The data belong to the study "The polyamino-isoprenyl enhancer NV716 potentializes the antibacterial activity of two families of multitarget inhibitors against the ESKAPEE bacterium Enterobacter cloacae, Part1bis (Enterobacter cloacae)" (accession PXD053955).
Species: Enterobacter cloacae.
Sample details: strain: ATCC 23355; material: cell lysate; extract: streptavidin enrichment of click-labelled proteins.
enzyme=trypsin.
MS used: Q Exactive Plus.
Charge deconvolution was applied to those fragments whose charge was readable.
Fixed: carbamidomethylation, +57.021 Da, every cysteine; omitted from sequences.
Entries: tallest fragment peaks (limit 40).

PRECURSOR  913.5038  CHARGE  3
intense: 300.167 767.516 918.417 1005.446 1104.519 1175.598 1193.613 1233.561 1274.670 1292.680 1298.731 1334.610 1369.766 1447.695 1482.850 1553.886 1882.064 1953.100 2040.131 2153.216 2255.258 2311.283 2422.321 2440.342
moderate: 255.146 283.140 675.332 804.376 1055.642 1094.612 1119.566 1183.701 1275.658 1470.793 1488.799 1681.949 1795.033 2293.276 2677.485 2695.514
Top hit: AGK[+43.0058]QGTLSASLQAIADQCKPVVVVVR
Certainty: 85%
Other possibilities: [+43.0058]-AGKQGTLSASLQAIADQCKPVVVVVR (confidence 5%)
PTMs: carbamylation on K3
Molecular formula: C117H204N36O37S
Monoisotopic mass: 2737.4909 Da
Error: -0.5 ppm
Share of listed intensity explained: 52%
Protein match: Phage tail sheath protein (HWQ14_08380, A0A7H8UCX9)
Taxon: Enterobacter cloacae
Precursor neutral mass: 2737.490 Da
Residues whose order the peaks leave open: A1-K3, G5-T6, I14-A15, C18-K19, P20-R26
Ions assigned (best match): b3-NH3 (283.14), b3 (300.17), y7 (767.52), y9 (1055.64), y10 (1183.70), y11 (1298.73), precursor^2 (1369.77), y13 (1482.85), y14 (1553.89), y15 (1681.95), y16 (1795.03), y17 (1882.06), y18 (1953.10), y19 (2040.13), y20 (2153.22), y22-H2O (2293.28), y22 (2311.28), y23-NH3 (2422.32)